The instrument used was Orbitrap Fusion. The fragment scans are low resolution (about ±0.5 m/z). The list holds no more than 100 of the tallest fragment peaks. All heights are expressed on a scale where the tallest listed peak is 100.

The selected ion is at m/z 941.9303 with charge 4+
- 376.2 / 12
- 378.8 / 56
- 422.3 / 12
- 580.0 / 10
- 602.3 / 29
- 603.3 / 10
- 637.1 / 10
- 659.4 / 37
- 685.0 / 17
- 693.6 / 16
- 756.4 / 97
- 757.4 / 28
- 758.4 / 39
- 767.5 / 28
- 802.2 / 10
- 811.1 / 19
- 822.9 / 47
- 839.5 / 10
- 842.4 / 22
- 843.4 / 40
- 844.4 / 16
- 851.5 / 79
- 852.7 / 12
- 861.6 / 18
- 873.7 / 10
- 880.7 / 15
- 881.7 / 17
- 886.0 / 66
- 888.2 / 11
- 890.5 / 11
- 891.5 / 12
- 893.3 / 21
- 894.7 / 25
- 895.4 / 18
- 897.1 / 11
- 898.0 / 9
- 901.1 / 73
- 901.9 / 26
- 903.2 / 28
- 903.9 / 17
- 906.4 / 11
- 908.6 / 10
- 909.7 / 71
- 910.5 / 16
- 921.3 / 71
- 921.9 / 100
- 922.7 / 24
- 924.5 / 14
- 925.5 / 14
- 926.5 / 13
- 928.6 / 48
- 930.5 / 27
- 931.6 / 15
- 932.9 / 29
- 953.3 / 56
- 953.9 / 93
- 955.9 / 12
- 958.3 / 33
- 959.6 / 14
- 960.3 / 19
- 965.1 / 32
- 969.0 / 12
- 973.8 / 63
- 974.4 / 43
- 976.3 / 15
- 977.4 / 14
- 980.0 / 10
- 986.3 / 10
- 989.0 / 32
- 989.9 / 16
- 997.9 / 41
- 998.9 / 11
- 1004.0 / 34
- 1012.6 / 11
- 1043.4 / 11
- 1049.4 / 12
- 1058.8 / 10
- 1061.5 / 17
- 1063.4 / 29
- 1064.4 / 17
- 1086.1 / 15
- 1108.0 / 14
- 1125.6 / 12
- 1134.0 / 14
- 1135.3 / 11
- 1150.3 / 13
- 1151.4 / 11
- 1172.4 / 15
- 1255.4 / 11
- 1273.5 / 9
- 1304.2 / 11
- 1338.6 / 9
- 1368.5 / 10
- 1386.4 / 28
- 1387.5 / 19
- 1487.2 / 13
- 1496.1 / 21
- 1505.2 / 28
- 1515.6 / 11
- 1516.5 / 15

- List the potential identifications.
  (tmt)-ALS(ph)EEM(ox)ADTLEEGSASPTSPDYSLDSPGPEK(tmt) (fairly confident, 85%); (tmt)-ALSEEM(ox)ADT(ph)LEEGSASPTSPDYSLDSPGPEK(tmt) (doubtful, 10%)
The doubt is over which residue is modified.

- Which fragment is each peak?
  376.2 -> y1, 378.8 -> y5^2+, 602.3 -> y3, 603.3 -> y3 iso1, 659.4 -> y4, 756.4 -> y5, 757.4 -> y5 iso1, 767.5 -> y12^2+, 843.4 -> y6, 844.4 -> y6 iso1, 909.7 -> y15^2+, 921.3 -> b15-H2O^2+, 930.5 -> b15^2+, 953.9 -> y16^2+, 958.3 -> y7, 965.1 -> b16-H2O^2+, 973.8 -> b16^2+, 986.3 -> b6, 989.0 -> y17^2+, 1125.6 -> y20^2+, 1172.4 -> b8, 1273.5 -> b9, 1304.2 -> b22^2+, 1368.5 -> b10-H2O, 1386.4 -> b10, 1387.5 -> b10 iso1, 1505.2 -> b26^2+, 1515.6 -> b11